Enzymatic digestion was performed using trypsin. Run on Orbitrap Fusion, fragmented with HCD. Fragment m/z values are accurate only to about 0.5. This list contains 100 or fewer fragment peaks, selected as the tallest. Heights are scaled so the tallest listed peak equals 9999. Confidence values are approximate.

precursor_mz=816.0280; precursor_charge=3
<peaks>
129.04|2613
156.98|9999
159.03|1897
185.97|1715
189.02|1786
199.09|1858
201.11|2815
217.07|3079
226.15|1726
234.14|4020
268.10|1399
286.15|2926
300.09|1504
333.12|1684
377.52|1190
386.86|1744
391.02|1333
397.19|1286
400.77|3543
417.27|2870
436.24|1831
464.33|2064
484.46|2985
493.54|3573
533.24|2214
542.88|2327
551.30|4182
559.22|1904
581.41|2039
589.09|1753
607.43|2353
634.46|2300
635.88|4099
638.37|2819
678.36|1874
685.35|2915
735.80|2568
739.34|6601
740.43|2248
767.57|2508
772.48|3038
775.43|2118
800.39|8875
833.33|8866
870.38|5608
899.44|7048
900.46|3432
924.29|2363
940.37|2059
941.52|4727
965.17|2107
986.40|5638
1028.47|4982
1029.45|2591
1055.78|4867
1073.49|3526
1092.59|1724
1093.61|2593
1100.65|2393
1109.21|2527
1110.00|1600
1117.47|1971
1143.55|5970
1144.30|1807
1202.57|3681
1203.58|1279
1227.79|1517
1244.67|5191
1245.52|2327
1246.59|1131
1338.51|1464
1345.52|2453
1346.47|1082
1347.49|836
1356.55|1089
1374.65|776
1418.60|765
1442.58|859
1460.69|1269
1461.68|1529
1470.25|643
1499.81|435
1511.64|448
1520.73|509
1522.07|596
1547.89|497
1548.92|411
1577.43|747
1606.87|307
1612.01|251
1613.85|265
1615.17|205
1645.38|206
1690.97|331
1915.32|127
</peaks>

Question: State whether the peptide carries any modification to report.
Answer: Negative.

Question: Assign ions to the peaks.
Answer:
| m/z | ion |
|---|---|
| 800.39 | b8 |
| 899.44 | b9 |
| 739.34 | y7 |
| 1143.55 | y11 |
| 986.40 | b10 |
| 870.38 | y8 |
| 1244.67 | y12 |
| 1028.47 | y10 |
| 941.52 | y9 |
| 551.30 | y5 |
| 234.14 | y2 |
| 1202.57 | b12 |
| 400.77 | b8 2+ |
| 1073.49 | b11 |
| 900.46 | b9 isotope |
| 685.35 | b7 |
| 638.37 | y6 |
| 129.04 | y1-H2O |
| 1029.45 | y10 isotope |
| 1245.52 | y12 isotope |
| 740.43 | y7 isotope |
| 533.24 | y5-H2O |
| 464.33 | y4 |
| 678.36 | y13-H2O 2+ |
| 189.02 | b2 |
| 333.12 | y3 |
| 1203.58 | b12 isotope |
| 1460.69 | y14 |
| 1356.55 | y13-NH3 |
| 1442.58 | y14-H2O |
| 1418.60 | b14 |

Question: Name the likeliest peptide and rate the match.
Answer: TSGRDPADVSSETDSAMTSSMVSK
Chance of being right: 0.99

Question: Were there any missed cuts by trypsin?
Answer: 1, C-terminal to R4.

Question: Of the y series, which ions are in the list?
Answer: y2, y3, y4, y5, y6, y7, y8, y9, y10, y11, y12 and y14.